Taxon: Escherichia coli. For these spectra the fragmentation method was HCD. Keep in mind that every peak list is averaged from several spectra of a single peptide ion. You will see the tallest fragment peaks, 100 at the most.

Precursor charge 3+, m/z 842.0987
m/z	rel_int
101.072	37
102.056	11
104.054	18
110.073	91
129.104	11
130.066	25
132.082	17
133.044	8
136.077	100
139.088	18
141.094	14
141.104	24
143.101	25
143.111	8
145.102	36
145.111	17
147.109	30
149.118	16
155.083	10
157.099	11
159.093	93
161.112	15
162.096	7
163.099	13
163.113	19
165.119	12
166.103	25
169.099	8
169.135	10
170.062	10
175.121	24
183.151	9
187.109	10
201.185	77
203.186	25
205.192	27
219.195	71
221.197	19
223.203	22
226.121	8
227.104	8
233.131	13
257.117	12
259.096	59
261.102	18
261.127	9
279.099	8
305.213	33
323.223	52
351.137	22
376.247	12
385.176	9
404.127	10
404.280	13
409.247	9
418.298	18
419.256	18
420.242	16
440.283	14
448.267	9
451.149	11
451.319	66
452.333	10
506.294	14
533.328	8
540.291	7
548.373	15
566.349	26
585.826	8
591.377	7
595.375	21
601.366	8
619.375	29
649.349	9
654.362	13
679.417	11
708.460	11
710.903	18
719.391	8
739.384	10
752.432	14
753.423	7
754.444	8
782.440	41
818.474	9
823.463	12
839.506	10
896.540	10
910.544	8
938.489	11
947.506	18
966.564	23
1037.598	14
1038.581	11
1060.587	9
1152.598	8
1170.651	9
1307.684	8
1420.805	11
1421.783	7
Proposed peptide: (itraq8)-NSLYLAAN(deam)GYDVDAWDK(itraq8) (prob. 99%)
PTMs: an iTRAQ 8-plex tag on the N-terminus, deamidation on N8 and an iTRAQ 8-plex tag on K17
Elemental formula: C100[13C]14H170N26[15N]2O36
Theoretical neutral mass: 2523.2743 Da
Bonds covered: 11 of 16
Source protein: Tellurite methyltransferase (tehB, P25397)
Position in protein: 44-60
Species: Escherichia coli
Annotation: y1 = 451.319, y2 = 566.349, y3 = 752.432, y4 = 823.463, y5 = 938.489, b1 = 419.256, b2 = 506.294, b3 = 619.375, b4 = 782.440, b6 = 966.564, b7 = 1037.598, b3-H2O = 601.366, a3 = 591.377, a4 = 754.444, internal-N(deam)GYD = 451.149, imm(Y) = 136.077, imm(W) = 159.093, intact tag = 305.213, y3 isotope = 753.423